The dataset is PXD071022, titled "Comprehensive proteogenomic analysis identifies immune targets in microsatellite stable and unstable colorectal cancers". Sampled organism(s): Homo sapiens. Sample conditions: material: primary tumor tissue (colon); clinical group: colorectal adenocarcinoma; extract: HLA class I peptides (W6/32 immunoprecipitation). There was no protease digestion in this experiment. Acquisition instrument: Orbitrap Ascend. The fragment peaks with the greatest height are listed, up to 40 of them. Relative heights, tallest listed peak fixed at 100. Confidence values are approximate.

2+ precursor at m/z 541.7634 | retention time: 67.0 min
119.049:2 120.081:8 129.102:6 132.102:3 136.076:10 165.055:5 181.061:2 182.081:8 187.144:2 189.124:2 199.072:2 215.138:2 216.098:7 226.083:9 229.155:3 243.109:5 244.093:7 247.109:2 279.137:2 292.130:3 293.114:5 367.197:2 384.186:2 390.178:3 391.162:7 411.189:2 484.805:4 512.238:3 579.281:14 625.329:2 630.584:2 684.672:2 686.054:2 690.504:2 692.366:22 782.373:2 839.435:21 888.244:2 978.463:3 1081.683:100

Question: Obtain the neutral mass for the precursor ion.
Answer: Subtract 1.00728 from the m/z and multiply the result by 2: 1081.512 Da.

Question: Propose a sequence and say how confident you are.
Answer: NEFLGKDM(+15.99)L (very high, 99%)

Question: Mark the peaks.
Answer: imm. F = 120.081, y_1 = 132.102, y_2-CH4SO = 215.138, a_2 = 216.098, b_2-H2O = 226.083, b_2 = 244.093, y_2 = 279.137, b_3 = 391.162, y_5 = 579.281, y_6 = 692.366, y_7 = 839.435

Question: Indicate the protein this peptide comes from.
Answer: Microtubule-actin cross-linking factor 1, isoforms 1/2/3/4/5 (MACF1, Q9UPN3), residues 2791 to 2799.

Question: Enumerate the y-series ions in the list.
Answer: y1, y2, y5, y6 and y7.